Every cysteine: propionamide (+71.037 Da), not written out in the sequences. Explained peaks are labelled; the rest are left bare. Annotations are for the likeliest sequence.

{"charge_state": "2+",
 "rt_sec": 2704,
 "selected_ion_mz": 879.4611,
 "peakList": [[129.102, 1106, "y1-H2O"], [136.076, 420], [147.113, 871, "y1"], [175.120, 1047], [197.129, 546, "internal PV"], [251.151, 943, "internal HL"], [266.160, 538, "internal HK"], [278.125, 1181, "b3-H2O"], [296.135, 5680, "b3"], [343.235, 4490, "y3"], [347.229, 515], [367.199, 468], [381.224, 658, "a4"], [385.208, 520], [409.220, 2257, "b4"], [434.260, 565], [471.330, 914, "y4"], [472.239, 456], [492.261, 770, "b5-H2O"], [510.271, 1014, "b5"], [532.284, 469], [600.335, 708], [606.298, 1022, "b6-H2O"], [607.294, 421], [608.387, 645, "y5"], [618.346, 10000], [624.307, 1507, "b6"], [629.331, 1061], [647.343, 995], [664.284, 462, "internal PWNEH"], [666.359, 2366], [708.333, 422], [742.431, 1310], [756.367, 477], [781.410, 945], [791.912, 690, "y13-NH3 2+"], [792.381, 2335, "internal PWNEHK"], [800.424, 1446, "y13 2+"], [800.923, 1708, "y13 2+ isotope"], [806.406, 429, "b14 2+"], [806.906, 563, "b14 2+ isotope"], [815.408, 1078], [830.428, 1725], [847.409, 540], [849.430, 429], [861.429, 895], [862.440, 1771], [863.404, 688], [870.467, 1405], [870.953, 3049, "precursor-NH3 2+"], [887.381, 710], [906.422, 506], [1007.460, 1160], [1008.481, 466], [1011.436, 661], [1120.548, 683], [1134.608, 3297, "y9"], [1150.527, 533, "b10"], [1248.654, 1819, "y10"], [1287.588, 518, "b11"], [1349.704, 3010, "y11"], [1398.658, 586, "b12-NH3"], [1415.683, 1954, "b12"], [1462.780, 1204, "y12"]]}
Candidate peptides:
1. SAHLTNPWNEHKPVK (almost certain, 99%)
Molecular formula: C79H120N24O22; Monoisotopic mass: 1756.9009 Da; Intensity explained: 57%; Bonds covered: 9 of 14; Protein's organism: Homo sapiens; Residues whose order the peaks leave open: S1-A2, P7-E10, P13-V14

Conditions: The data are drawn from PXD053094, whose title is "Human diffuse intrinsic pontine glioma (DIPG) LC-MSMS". Sample species: Homo sapiens. The study examines how H3.3K27M oncohistones drive CREB5/ID1 expression to sustain stem-like states in diffuse intrinsic pontine glioma cells, and how CREB5 cooperates with BRG1. Flag-tag immunoprecipitation coupled with mass spectrometry was used to identify interaction partners of a Flag-tagged bait, compared with an empty-vector control. Experimental condition: material: anti-Flag immunoprecipitate from whole-cell lysate; extract: Flag affinity pull-down, SDS-PAGE gel bands. Proteolytic enzyme: trypsin. Tandem mass spectra were obtained on Q Exactive HF by means of HCD fragmentation.